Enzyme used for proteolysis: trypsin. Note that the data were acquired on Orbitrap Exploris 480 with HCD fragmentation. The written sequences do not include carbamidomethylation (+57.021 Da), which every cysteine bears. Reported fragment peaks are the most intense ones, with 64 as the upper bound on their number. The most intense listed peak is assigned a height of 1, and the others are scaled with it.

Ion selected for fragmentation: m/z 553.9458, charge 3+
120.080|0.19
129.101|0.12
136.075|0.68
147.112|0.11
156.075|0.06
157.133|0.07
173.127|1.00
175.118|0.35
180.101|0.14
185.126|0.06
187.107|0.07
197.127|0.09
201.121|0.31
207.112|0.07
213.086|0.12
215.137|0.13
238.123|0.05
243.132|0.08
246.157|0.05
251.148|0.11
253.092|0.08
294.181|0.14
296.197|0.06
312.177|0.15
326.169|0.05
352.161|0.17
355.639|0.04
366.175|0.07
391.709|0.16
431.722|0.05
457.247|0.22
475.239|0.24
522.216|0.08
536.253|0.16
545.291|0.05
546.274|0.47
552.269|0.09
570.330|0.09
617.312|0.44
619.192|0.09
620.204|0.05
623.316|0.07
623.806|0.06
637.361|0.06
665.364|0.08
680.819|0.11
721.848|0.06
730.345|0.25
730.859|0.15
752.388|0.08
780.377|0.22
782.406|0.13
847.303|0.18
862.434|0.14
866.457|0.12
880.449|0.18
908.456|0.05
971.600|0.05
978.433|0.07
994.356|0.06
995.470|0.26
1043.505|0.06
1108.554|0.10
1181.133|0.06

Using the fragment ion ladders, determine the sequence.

Precursor neutral mass is 1658.816 Da (m/z 553.9458, charge state 3+).

y ions, from the C-terminus, starting at water plus a proton (19.018):
y1 175.118: +156.100 = R
y2 312.177: +137.059 = H
y3 475.239: +163.062 = Y
y4 546.274: +71.035 = A
y5 617.312: +71.038 = A
y6 780.377: +163.065 = Y
y8 995.470: +215.093 = a gap consistent with N + T, or Q + S
y9 1108.554: +113.084 = L/I
Last y -> MH+ (whole peptide): 551.27 = a stretch that the mass alone does not identify

Take a proton (1.007) as the start and read the b series from the N-terminus:
b2 201.121: +200.114 = a gap consistent with L/I + S, or T + V
b 552.269: +351.148 = a stretch that the mass alone does not identify
b 665.364: +113.095 = L/I
b 752.388: +87.024 = S
b 880.449: +128.061 = Q
b 1043.505: +163.056 = Y

These steps get as far as (200.114 Da)(351.148 Da)LSQYAAYHR, leaving the gaps open. I and L are not distinguished.

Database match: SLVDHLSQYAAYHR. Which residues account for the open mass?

200.114: SL, 200.116 by calculation
351.148: VDH, 351.154 by calculation
Total: 1658.817 Da calculated, 1658.816 Da from the precursor.

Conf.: 99%
Annotation: 136.075 [Y immonium], 173.127 [a2], 175.118 [y1], 201.121 [b2], 238.123 [y3++], 251.148 [int. HL], 253.092 [int. DH], 312.177 [y2], 352.161 [int. VDH], 366.175 [int. DHL], 431.722 [b8-H2O++], 475.239 [y3], 546.274 [y4], 552.269 [b5], 617.312 [y5], 623.316 [y10++], 637.361 [a6], 665.364 [b6], 680.819 [y11++], 721.848 [y12-NH3++], 730.345 [y12++], 752.388 [b7], 780.377 [y6], 862.434 [b8-H2O], 880.449 [b8], 978.433 [y8-NH3], 995.470 [y8], 1043.505 [b9], 1108.554 [y9]